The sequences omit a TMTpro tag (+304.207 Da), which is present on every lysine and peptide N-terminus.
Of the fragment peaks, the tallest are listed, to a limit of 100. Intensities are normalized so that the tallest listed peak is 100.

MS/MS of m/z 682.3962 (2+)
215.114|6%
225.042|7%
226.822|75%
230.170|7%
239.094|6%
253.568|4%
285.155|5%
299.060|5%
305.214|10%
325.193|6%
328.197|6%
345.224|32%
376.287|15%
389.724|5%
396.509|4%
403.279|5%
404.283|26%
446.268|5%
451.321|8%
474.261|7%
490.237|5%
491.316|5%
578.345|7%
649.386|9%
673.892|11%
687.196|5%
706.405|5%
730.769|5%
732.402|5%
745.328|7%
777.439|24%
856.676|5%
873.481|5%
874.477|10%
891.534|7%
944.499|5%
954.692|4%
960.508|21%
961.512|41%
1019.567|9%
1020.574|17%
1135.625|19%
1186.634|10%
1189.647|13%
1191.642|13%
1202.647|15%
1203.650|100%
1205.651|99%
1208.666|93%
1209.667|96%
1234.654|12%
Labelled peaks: 345.22: y3+, 474.26: y4+, 873.48: y8+, 960.51: y9+, 404.28: b1+, 491.32: b2+, 578.35: b3+, 649.39: b4+, 777.44: b5+, 1019.57: b7+, 215.11: y2-NH3+, 328.20: y3-NH3+, 376.29: a1+, 305.21: cleaved tag
Best candidate: VSSAQIELGR, 0.99
Mass error: -1.0 ppm
Bonds covered: 7 of 9
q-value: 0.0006
Protein match: CcpA protein (ccpA, Q6MPF1)
Location: 64-73
Organism: Bdellovibrio bacteriovorus

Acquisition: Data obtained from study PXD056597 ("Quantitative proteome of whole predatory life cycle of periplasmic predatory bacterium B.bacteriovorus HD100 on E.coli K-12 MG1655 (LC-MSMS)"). In terms of species, the sample is from Bdellovibrio bacteriovorus HD100. Recorded for this sample: strain: HD100 and K-12 MG1655; material: cell pellet; genotype: wild type; medium: Ca/HEPES buffer. Enzyme: trypsin. The mass spectrometer was Orbitrap Fusion Lumos.